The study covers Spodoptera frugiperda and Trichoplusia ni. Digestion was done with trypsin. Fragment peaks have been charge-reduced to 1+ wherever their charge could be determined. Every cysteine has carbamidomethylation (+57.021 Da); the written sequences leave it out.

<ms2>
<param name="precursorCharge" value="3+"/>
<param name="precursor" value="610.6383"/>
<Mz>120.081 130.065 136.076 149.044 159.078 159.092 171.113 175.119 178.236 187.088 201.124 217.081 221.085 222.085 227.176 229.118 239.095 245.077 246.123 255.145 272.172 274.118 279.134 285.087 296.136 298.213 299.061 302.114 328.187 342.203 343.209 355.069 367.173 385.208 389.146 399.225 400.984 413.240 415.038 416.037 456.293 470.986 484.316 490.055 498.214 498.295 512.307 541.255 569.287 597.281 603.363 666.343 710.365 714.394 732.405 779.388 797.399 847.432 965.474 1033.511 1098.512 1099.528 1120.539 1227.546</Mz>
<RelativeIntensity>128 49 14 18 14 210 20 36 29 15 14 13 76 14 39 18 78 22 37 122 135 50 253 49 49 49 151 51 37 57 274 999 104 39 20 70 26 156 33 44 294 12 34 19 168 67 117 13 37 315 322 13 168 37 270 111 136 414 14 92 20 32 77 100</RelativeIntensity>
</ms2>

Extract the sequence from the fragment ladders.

For the precursor at m/z 610.6383 in charge state 3+, the neutral mass is 1828.893 Da.

y ladder, starting at 19.018 for water plus a proton, read from the C-terminus:
y1 175.119: +156.101 = R
y2 272.172: +97.053 = P
y3 343.209: +71.037 = A
y4 456.293: +113.084 = L/I
y5 603.363: +147.070 = F
y6 732.405: +129.042 = E
y7 847.432: +115.027 = D
y8 1033.511: +186.079 = W
y9 1120.539: +87.028 = S
Going from the last y ion to the whole peptide (MH+): 709.36 = a gap, left open

b series read N-terminus first; origin at a proton (1.007):
b2 159.078: +158.071 = a gap (could be A + S, or G + T, in either order)
b3 296.136: +137.058 = H
b4 367.173: +71.037 = A
b5 498.214: +131.041 = M
b6 597.281: +99.067 = V
b7 710.365: +113.084 = L/I
b8 797.399: +87.034 = S
b10 1098.512: +301.113 = a gap (could be D + W, in either order)
b11 1227.546: +129.034 = E

So far the sequence reads (158.071 Da)HAMVLSWDEFLAPR, with masses in place of the unread parts. I and L are not distinguished.

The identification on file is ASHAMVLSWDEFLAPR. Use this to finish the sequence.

158.071: AS, 158.069 by calculation
The peptide's calculated mass is 1828.893 Da.

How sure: confident, 99%
Marked peaks:
847.43	y7
603.36	y5
597.28	b6
456.29	y4
343.21	y3
732.41	y6
159.09	immonium W
710.37	b7
498.21	b5
797.40	b8
272.17	y2
120.08	immonium F
255.15	y2-17
779.39	b8-18
367.17	b4
1227.55	b11
1033.51	y8
1120.54	y9
302.11	int WD
274.12	int SW
296.14	b3
246.12	int SW-28
569.29	a6
714.39	y6-18
175.12	y1
245.08	int DE
1098.51	b10
389.15	int SWD
201.12	int LS
965.47	b9-18
159.08	b2
217.08	int DE-28